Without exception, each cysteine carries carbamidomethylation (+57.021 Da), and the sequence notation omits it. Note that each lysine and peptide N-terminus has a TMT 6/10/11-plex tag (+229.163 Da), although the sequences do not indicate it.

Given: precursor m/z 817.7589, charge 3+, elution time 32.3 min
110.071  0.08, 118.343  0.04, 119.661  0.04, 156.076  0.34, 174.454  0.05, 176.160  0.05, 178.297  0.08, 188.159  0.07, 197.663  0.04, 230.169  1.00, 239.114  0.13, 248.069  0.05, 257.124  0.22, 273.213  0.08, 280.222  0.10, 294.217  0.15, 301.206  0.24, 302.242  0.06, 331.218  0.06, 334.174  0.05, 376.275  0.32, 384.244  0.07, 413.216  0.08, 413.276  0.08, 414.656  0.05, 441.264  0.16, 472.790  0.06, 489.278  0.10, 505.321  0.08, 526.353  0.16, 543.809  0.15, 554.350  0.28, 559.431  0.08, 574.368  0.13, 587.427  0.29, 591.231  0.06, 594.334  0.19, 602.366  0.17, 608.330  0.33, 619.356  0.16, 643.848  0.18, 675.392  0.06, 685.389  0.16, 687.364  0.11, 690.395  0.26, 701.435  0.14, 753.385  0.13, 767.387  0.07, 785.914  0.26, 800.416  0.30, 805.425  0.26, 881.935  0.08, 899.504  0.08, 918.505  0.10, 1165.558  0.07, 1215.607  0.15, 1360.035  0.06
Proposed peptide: KPCQNEASCIDANEK
Confidence: 0.99
Other contenders: none close
Modified residues: only the fixed ones; Molecular formula: C93[13C]12H174N25[15N]3O34S2; Calculated mass: 2450.2502 Da; Mass error: +1.9 ppm; Bonds covered: 11 of 14; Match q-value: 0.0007; Protein's organism: Mus musculus; Neutral mass: 2450.255 Da; Residues the ladder does not order: P2-N5
Marked peaks:
y1 +K	376.275
y2 +E	505.321
y3 +N	619.356
y4 +A	690.395
y5 +D	805.425
y6 +I	918.505
y8 +SC	1165.558
b1 +K	587.427
b1^2	294.217
b5^2	543.809
b6^2 +E	608.330
b7^2 +A	643.848
b8^2 +S	687.364
b9^2 +C	767.387
a1	559.431
tag ion	230.169

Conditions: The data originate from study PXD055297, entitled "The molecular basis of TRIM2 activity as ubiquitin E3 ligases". Species listed for the study: Homo sapiens and Mus musculus. The sample: method: TMT isobaric labelling, high pH reversed-phase fractionation, nanoLC-MS/MS DDA; fraction: fraction 11. Enzymatic digestion was performed using trypsin. Fragmented using HCD.